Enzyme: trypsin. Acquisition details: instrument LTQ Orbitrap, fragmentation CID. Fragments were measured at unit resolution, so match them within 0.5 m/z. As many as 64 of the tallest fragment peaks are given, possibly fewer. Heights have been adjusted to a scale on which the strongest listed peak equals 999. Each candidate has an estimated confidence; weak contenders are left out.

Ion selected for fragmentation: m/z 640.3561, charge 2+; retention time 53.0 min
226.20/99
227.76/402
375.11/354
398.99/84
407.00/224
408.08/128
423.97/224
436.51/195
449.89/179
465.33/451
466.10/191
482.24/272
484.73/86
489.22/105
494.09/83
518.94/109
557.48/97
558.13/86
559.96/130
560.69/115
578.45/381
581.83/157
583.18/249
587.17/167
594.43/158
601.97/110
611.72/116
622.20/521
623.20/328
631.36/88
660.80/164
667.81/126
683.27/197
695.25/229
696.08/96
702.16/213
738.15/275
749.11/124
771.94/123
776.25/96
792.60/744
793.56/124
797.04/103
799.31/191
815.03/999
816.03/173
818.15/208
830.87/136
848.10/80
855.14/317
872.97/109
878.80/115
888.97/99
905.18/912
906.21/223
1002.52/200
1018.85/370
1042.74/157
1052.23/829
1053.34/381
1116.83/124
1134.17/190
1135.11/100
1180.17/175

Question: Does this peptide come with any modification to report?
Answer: No, there is none to report.

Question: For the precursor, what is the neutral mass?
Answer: In daltons, 1278.698, from (m/z − 1.00728) × 2.

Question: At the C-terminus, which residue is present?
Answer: Lysine (K)

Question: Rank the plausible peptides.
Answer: NLFLDVIGFNK
Estimated confidence: firm
Other candidates: none in contention

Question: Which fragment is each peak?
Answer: b(7) at 815.03; y(8) at 905.18; y(9) at 1052.23; y(4) at 465.33; b(2) at 227.76; y(5) at 578.45; y(9) iso1 at 1053.34; b(3) at 375.11; y(10)^2+ at 583.18; y(8) iso1 at 906.21; b(6) at 702.16; b(7) iso1 at 816.03; precursor-18^2+ at 631.36

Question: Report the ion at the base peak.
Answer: Ion: b(7). m/z: 815.03. Corresponds to the first 7 residues (NLFLDVI), charge 1+.

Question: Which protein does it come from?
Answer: Single-stranded-DNA-specific exonuclease RecJ (C8U37_10923, A0A2T5IKB7), residues 515 to 525.